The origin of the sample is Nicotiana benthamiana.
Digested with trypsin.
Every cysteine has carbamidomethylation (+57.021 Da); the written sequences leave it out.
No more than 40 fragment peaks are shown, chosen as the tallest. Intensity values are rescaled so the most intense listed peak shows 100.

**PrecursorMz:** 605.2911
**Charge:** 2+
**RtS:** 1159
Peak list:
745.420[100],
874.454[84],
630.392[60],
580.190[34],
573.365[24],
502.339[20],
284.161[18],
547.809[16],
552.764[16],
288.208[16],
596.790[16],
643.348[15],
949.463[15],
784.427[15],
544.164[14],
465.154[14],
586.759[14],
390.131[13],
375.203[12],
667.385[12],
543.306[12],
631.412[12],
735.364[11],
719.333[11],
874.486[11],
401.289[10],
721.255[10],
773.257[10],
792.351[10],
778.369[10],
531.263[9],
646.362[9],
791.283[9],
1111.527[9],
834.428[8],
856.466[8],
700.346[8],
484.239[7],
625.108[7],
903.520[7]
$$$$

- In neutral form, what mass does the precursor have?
  Neutral mass = 2 × (m/z − 1.00728) = 1208.568 Da.

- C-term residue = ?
  Arginine, written R.

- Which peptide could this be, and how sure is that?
  DGYEDGATILR
Reliability: very strong

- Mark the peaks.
  288.208  y2 +LR
401.289  y3 +I
502.339  y4 +T
573.365  y5 +A
630.392  y6 +G
745.420  y7 +D
874.454  y8 +E
465.154  b4
580.190  b5 +D
856.466  y8-H2O
791.283  b8-H2O

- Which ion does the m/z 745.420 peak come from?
  m/z 745.420 is due to y7, that is, the last 7 residues (DGATILR), charge 1+.

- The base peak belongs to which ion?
  m/z 745.420 corresponds to y7, i.e. the last 7 residues (DGATILR), charge 1+.